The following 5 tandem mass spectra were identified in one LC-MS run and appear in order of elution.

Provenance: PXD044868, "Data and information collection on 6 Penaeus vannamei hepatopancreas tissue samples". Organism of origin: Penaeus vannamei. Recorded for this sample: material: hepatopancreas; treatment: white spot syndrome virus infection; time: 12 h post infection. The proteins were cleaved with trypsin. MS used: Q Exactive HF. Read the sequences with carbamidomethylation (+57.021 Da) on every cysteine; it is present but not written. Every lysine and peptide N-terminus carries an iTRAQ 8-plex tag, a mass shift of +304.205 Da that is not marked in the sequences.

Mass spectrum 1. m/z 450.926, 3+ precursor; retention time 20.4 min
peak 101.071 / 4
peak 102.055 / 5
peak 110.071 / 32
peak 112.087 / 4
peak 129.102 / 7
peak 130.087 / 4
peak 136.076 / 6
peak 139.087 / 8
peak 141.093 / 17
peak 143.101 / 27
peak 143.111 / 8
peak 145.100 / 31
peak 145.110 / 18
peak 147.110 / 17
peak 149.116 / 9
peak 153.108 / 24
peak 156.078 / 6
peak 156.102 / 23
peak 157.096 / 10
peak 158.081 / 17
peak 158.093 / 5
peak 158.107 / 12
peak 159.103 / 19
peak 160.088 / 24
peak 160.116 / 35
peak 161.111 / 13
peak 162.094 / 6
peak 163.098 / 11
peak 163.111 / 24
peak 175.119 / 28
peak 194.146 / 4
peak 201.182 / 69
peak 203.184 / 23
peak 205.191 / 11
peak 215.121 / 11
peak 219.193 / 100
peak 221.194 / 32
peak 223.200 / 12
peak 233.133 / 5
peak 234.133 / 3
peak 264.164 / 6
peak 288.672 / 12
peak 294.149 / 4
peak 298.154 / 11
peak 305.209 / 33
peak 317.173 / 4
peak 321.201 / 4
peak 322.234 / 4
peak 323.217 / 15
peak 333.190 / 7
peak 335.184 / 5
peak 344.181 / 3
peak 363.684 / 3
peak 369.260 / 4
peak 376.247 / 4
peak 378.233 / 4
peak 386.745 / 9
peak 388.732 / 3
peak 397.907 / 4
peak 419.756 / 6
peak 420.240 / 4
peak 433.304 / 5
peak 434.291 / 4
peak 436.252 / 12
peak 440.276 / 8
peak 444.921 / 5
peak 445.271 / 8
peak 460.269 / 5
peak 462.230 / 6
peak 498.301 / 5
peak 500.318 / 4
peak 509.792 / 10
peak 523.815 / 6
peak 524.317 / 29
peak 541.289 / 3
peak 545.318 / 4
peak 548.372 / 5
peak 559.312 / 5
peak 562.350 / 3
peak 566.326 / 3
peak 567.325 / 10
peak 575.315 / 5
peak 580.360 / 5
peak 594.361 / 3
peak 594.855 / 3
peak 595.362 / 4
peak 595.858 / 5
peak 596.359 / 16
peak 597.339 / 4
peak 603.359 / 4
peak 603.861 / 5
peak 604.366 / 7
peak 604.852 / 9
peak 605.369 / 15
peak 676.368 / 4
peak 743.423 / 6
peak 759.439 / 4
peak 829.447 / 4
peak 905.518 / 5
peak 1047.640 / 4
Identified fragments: [(175.119, "y1 +R"), (333.190, "y3 +AS"), (462.230, "y4 +E"), (575.315, "y5 +L"), (676.368, "y6 +T"), (288.672, "b2(2+) +RD"), (388.732, "b4(2+) +VT"), (445.271, "b5(2+) +L"), (509.792, "b6(2+) +E"), (545.318, "b7(2+) +A"), (158.093, "y1-NH3"), (559.312, "b2-NH3"), (759.439, "b4-NH3"), (444.921, "parent-H2O(3+)"), (102.055, "Imm-E"), (112.087, "Imm-R-NH3")]
Sequence: RDVTLEASR
Est. probability: 90%
Other possibilities: none

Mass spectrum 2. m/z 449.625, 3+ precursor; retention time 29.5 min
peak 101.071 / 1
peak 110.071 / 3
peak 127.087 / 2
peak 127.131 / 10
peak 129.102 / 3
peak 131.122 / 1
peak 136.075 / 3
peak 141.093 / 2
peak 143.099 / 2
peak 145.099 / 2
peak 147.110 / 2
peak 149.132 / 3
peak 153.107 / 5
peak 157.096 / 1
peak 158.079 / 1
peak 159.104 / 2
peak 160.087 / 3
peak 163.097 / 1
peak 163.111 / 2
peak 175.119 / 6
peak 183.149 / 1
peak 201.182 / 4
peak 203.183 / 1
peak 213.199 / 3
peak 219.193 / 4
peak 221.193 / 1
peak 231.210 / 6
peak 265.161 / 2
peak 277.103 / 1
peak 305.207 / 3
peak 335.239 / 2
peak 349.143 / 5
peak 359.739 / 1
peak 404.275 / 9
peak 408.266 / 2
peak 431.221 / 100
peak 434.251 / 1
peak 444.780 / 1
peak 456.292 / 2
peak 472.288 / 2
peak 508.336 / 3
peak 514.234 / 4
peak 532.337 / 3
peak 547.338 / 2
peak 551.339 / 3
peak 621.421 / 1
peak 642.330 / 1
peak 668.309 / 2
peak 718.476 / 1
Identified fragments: [(508.336, "y2 +GK"), (621.421, "y3 +L"), (718.476, "y4 +P"), (359.739, "y4(2+)"), (408.266, "y5(2+) +P"), (472.288, "y6(2+) +Q"), (404.275, "b1 +V"), (532.337, "b2 +Q"), (101.071, "Imm-Q")]
Sequence: VQPPLGK
Est. probability: 90%
Other possibilities: none

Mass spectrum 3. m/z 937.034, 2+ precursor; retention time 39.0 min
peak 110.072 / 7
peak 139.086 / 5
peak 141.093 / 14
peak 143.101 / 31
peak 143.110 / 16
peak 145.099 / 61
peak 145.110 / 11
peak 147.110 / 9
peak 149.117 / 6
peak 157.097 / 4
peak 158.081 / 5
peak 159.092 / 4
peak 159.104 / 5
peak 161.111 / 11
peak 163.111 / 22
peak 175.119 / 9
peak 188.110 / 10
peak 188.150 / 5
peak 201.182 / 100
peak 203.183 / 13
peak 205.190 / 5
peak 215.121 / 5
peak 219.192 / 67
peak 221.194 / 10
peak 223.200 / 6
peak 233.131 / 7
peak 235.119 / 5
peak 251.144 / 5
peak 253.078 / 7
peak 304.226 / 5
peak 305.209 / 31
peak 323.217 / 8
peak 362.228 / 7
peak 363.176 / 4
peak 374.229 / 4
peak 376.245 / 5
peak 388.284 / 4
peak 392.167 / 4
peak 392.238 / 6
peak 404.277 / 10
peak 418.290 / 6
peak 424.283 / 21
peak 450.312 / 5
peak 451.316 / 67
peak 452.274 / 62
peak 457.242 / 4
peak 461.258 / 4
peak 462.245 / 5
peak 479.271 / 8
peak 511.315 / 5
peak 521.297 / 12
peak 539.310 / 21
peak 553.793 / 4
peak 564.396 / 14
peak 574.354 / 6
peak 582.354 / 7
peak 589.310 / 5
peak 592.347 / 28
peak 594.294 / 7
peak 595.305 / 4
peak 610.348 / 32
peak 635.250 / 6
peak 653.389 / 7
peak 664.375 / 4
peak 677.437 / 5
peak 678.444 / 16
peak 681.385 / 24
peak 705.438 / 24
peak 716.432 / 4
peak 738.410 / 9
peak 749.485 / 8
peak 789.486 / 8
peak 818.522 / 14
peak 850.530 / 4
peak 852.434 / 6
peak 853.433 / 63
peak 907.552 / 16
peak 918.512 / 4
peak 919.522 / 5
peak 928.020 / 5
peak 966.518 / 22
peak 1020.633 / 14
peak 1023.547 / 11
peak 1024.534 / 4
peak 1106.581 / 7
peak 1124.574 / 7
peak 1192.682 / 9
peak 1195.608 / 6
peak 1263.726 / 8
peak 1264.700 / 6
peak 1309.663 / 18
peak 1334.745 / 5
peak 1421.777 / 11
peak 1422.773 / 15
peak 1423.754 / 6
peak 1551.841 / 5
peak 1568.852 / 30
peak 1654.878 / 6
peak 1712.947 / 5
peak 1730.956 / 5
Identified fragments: [(451.316, "y1 +K"), (564.396, "y2 +I"), (678.444, "y3 +N"), (749.485, "y4 +A"), (850.530, "y5 +T"), (907.552, "y6 +G"), (1020.633, "y7 +I"), (1192.682, "y9 +GD"), (1263.726, "y10 +A"), (1334.745, "y11 +A"), (1421.777, "y12 +S"), (452.274, "b1 +F"), (539.310, "b2 +S"), (610.348, "b3 +A"), (681.385, "b4 +A"), (738.410, "b5 +G"), (853.433, "b6 +D"), (966.518, "b7 +I"), (1023.547, "b8 +G"), (1124.574, "b9 +T"), (1195.608, "b10 +A"), (1309.663, "b11 +N"), (1422.773, "b12 +I"), (521.297, "b2-H2O"), (592.347, "b3-H2O"), (1106.581, "b9-H2O"), (424.283, "a1"), (511.315, "a2"), (582.354, "a3"), (653.389, "a4"), (928.020, "parent-H2O(2+)")]
Sequence: FSAAGDIGTANIK
Est. probability: 99%
Other possibilities: none

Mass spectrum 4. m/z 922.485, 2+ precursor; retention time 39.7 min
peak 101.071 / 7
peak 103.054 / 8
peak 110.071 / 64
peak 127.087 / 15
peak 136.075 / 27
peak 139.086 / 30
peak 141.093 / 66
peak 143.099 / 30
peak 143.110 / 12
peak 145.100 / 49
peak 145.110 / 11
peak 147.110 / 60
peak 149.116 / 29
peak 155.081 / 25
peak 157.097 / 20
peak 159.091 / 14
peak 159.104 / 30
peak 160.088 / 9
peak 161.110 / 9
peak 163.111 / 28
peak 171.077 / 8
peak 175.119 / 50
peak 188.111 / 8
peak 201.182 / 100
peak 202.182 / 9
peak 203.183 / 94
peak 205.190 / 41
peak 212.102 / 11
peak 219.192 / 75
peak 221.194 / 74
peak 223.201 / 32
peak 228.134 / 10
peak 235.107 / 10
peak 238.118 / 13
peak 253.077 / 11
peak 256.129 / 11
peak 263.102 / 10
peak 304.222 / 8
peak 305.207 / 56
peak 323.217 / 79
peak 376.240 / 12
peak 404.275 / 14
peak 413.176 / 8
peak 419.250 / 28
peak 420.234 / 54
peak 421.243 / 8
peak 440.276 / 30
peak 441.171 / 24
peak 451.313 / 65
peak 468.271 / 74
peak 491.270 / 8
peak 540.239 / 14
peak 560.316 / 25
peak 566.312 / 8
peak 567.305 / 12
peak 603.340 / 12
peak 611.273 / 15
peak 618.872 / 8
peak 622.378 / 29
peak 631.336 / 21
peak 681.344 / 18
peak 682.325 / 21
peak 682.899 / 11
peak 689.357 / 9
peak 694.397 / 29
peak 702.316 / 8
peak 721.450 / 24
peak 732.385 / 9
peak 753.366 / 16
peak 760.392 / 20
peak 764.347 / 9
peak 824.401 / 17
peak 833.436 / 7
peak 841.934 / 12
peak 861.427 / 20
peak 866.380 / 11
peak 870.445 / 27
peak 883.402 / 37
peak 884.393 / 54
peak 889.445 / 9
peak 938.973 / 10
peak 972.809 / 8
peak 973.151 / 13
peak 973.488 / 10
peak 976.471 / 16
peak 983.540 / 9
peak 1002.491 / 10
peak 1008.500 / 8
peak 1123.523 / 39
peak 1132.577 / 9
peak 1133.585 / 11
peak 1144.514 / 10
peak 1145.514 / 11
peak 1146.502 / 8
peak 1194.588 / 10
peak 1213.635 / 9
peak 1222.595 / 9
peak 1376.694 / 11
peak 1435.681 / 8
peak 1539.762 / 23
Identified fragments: [(451.313, "y1 +K"), (622.378, "y3 +GN"), (721.450, "y4 +V"), (983.540, "y6 +FD"), (1213.635, "y8 +TE"), (1376.694, "y9 +Y"), (468.271, "b1 +Y"), (631.336, "b2 +Y"), (732.385, "b3 +T"), (861.427, "b4 +E"), (1008.500, "b5 +F"), (1123.523, "b6 +D"), (1222.595, "b7 +V"), (440.276, "a1"), (603.340, "a2"), (833.436, "a4"), (1194.588, "a7"), (136.075, "Imm-Y")]
Sequence: YYTEFDVGNK
Est. probability: 99%
Other possibilities: none

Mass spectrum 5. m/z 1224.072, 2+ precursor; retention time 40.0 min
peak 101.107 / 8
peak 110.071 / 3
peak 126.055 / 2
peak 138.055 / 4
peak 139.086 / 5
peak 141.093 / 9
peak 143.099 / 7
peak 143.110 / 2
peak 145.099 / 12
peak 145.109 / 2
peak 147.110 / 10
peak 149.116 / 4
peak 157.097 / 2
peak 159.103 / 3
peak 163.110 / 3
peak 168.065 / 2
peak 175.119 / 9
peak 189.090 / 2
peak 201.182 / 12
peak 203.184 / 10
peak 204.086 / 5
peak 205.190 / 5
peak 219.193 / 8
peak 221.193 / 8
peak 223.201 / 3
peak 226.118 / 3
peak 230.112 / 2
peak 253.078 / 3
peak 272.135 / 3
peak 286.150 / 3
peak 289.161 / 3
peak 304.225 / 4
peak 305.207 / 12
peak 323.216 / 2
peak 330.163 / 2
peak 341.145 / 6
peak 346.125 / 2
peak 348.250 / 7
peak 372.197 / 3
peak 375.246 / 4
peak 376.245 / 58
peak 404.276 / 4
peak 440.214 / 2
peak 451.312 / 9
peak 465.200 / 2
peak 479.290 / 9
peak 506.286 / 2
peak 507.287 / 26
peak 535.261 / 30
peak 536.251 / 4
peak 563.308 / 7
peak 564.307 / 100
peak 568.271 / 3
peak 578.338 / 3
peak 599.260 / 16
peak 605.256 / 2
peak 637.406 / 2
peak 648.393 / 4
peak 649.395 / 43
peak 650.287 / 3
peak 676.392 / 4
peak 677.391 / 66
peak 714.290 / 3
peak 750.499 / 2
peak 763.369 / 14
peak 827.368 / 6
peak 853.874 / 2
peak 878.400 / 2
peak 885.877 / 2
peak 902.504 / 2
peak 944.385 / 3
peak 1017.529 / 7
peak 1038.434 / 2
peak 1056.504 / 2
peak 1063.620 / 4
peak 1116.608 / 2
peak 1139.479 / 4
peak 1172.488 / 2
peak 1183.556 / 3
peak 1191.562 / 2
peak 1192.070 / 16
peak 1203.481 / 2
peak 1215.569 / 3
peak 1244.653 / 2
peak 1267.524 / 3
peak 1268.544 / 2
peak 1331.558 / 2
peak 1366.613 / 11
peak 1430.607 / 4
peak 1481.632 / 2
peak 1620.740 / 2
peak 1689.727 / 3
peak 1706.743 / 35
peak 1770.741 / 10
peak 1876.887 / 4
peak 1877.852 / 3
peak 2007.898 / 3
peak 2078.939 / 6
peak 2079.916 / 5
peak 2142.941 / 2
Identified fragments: [(175.119, "y1 +R"), (289.161, "y2 +N"), (599.260, "y4 +YM[Oxidation]"), (714.290, "y5 +D"), (827.368, "y6 +I"), (1203.481, "y9 +TCD"), (1430.607, "y11 +VQ"), (1770.741, "y14 +PQD"), (885.877, "y14(2+)"), (376.245, "b1 +A"), (507.287, "b2 +M"), (564.307, "b3 +G"), (677.391, "b4 +I"), (902.504, "b6 +PQ"), (1017.529, "b7 +D"), (1116.608, "b8 +V"), (1244.653, "b9 +Q"), (1620.740, "b12 +TCD"), (272.135, "y2-NH3"), (372.197, "y3-CH4SO"), (535.261, "y4-CH4SO"), (650.287, "y5-CH4SO"), (763.369, "y6-CH4SO"), (878.400, "y7-CH4SO"), (1038.434, "y8-CH4SO"), (1139.479, "y9-CH4SO"), (1267.524, "y10-CH4SO"), (1481.632, "y12-CH4SO"), (1706.743, "y14-CH4SO"), (853.874, "y14-CH4SO(2+)"), (348.250, "a1"), (479.290, "a2"), (649.395, "a4"), (1192.070, "parent-CH4SO(2+)"), (1215.569, "parent-NH3(2+)"), (226.118, "int PQ"), (230.112, "int QT"), (341.145, "int PQD"), (440.214, "int PQDV"), (568.271, "int PQDVQ")]
Sequence: AMGIPQDVQTCDIDYM[Oxidation]NR
Est. probability: 99%
Other possibilities: none